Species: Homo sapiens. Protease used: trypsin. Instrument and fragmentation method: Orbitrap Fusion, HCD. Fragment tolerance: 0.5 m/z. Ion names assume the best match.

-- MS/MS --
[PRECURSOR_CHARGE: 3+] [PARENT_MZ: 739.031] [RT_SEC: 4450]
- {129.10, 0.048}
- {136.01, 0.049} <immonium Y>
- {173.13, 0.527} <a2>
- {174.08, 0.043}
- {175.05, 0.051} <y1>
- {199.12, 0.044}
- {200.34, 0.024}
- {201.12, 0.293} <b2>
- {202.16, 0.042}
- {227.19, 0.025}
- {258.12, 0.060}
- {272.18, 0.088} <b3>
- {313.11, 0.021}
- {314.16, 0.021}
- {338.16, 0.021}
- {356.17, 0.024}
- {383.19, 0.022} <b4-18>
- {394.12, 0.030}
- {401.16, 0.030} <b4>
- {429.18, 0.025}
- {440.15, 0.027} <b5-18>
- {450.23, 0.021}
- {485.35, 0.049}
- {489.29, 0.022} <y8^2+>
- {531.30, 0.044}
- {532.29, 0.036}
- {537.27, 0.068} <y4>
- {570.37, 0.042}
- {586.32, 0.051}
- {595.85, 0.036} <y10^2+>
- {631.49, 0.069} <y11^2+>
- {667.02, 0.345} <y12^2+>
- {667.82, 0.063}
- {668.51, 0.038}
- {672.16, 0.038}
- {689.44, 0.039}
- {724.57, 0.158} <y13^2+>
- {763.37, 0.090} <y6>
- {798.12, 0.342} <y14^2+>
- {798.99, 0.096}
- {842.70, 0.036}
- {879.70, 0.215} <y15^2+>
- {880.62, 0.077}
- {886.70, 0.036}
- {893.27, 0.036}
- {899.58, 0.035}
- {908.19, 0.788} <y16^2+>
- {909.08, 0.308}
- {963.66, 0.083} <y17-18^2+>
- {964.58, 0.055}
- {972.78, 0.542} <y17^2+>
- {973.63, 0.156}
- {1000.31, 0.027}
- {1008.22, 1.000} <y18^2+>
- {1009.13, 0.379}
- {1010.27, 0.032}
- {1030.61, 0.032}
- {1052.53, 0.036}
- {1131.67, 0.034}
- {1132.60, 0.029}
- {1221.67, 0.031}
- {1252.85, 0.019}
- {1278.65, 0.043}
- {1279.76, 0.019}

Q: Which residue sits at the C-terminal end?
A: Residue: arginine (R).

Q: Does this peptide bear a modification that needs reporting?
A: No reportable modification.

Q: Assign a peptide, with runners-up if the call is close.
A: SLAEGYFDAAGRLTPEFSQR
Certainty: high

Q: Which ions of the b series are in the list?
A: b2, b3 and b4.

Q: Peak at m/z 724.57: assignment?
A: It is y13^2+ at m/z 724.57: the last 13 residues (DAAGRLTPEFSQR), charge 2+.